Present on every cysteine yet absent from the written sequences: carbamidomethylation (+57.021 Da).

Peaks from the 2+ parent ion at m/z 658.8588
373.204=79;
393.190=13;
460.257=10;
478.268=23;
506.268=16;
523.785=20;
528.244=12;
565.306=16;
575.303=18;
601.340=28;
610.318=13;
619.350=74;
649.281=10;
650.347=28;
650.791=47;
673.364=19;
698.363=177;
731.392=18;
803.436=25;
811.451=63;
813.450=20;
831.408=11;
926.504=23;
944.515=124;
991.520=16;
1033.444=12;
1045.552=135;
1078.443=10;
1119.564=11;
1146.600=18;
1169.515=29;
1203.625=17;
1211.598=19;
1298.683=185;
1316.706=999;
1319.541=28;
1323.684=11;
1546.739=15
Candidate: IGTPHIPIDPEK (0.99)
PTMs: none | Theoretical neutral mass: 1315.7136 Da | Explained intensity: 75% | Taxon: Periconia digitata | Observed mass: 1315.703 Da | Residues whose order the peaks leave open: P4-H5, P7-D9, P10-K12
Marked peaks:
373.204=79 y3;
393.190=13 ?;
460.257=10 ?;
478.268=23 ?;
506.268=16 b5;
523.785=20 ?;
528.244=12 ?;
565.306=16 ?;
575.303=18 ?;
601.340=28 b6-H2O;
610.318=13 ?;
619.350=74 b6;
649.281=10 ?;
650.347=28 parent-NH3^2+;
650.791=47 ?;
673.364=19 int. PHIPID;
698.363=177 y6;
731.392=18 ?;
803.436=25 ?;
811.451=63 y7;
813.450=20 ?;
831.408=11 ?;
926.504=23 b9-H2O;
944.515=124 b9;
991.520=16 ?;
1033.444=12 ?;
1045.552=135 y9;
1078.443=10 ?;
1119.564=11 ?;
1146.600=18 y10;
1169.515=29 ?;
1203.625=17 y11;
1211.598=19 ?;
1298.683=185 ?;
1316.706=999 parent;
1319.541=28 ?;
1323.684=11 ?;
1546.739=15 ?

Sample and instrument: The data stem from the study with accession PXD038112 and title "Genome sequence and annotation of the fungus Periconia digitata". The sample under study is from Periconia digitata. Sample details: strain: Y3 (CNCM I-4278); material: mycelium. Protein cleavage by trypsin. The data come from timsTOF Pro.